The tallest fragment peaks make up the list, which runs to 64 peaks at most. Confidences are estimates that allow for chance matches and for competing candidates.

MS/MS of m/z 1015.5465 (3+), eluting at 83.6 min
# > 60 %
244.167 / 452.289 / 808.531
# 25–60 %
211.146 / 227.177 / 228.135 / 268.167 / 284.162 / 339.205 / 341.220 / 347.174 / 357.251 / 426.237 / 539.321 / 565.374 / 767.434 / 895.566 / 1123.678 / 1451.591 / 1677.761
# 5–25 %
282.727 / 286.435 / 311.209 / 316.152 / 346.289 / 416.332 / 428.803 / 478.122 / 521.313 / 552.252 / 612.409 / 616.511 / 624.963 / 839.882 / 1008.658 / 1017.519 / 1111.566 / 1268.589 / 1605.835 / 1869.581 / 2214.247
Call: LINLDSC(cam)IDHSYYTLIDLSPVAAILPK
How sure: high
Monoisotopic mass: 3043.5940 Da
Mass error: +7.8 ppm
Bonds covered: 10 of 26
Measured neutral mass: 3043.618 Da
Residues whose order the peaks leave open: L4-S11, Y12-I16, P20-V21, A22-I24, P26-K27
Explained peaks: b2 = 227.177 | y2 = 244.167 | int PVA = 268.167 | int SPV = 284.162 | int LDS = 316.152 | int PVAA = 339.205 | b3 = 341.220 | y3 = 357.251 | int PVAAI = 452.289 | int PVAAIL = 565.374 | y6 = 612.409 | y8 = 808.531 | b14-NH3(2+) = 839.882 | y9 = 895.566 | y10 = 1008.658 | y11 = 1123.678 | b11 = 1268.589 | b14-H2O = 1677.761

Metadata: The origin of the sample is Homo sapiens. The protease here was trypsin. Data acquired on Q Exactive HF.